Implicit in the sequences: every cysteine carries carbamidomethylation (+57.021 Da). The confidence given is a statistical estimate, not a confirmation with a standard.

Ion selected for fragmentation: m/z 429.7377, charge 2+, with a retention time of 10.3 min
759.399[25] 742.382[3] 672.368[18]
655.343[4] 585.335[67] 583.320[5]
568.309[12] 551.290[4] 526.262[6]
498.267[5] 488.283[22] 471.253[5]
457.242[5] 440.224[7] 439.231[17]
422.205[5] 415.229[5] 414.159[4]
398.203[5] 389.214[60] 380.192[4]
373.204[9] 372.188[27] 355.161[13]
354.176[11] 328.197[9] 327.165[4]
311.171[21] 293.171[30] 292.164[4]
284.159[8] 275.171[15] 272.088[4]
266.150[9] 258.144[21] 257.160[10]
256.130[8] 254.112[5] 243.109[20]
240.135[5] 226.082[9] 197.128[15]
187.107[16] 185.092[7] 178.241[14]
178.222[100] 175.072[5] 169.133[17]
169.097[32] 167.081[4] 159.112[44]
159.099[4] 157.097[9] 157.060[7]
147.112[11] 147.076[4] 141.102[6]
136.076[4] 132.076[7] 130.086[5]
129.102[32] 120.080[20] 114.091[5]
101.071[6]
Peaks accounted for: {"147.11": "y1 +K", "275.17": "y2 +Q", "389.21": "y3 +N", "488.28": "y4 +V", "585.34": "y5 +P", "293.17": "y5++", "672.37": "y6 +S", "759.40": "y7 +S", "187.11": "b2 +VS", "129.10": "y1-H2O", "130.09": "y1-NH3", "257.16": "y2-H2O", "258.14": "y2-NH3", "372.19": "y3-NH3", "471.25": "y4-NH3", "568.31": "y5-NH3", "655.34": "y6-NH3", "169.10": "b2-H2O", "256.13": "b3-H2O", "159.11": "a2", "147.08": "SS-CO internal", "157.06": "SS-H2O internal", "157.10": "SP-CO internal", "167.08": "SP-H2O internal", "169.13": "PV-CO internal", "175.07": "SS internal", "185.09": "SP internal", "197.13": "PV internal", "243.11": "NQ internal", "266.15": "SPV-H2O internal", "284.16": "SPV internal", "311.17": "PVN internal", "398.20": "SPVN internal", "439.23": "PVNQ internal", "101.07": "immonium Q"}
Best match: VSSPVNQK
ID confidence: very high
Mods: none; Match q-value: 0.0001

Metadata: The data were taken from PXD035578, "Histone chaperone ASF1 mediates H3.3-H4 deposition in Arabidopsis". Material from Arabidopsis thaliana was analysed. Cleavage enzyme: trypsin. Fragmentation | HCD.